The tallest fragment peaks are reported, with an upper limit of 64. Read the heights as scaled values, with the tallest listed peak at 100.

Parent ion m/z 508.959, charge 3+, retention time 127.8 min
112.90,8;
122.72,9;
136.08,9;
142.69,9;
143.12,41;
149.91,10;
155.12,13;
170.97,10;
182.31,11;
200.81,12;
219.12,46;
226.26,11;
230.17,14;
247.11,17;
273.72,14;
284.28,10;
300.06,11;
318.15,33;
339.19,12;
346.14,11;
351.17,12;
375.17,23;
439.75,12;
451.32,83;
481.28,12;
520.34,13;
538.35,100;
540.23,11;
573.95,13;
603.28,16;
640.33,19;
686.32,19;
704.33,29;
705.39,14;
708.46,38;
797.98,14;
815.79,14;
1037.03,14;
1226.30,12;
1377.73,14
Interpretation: M(ox)VAGLDTIGLSK(tmtpro)
Confidence: 0.99
Molecular formula: C60[13C]7H118N14[15N]2O21S | Calculated monoisotopic mass: 1523.8554 Da | Bonds covered: 8 of 11 | From protein: Leucine-rich PPR motif-containing protein, mitochondrial (Lrpprc, Q6PB66) | Location: 1163-1174 | Organism: Mus musculus | Observed mass: 1523.855 Da
What each peak is:
y2: 538.35
y1: 451.32
a2: 219.12
y4: 708.46
b3: 318.15
b7: 704.33
b4: 375.17
b7-H2O: 686.32
b7-CH4SO: 640.33
b2: 247.11
b6: 603.28
y2-H2O: 520.34

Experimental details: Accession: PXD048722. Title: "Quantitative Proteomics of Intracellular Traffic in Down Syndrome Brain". Sample organism: Mus musculus. Recorded for this sample: strain: Ts65Dn x B6C3F1 offspring; material: cerebral cortex synaptic fraction; extract: Triton-insoluble synaptic fraction. Digestion of the proteins employed trypsin. Run on Orbitrap Fusion.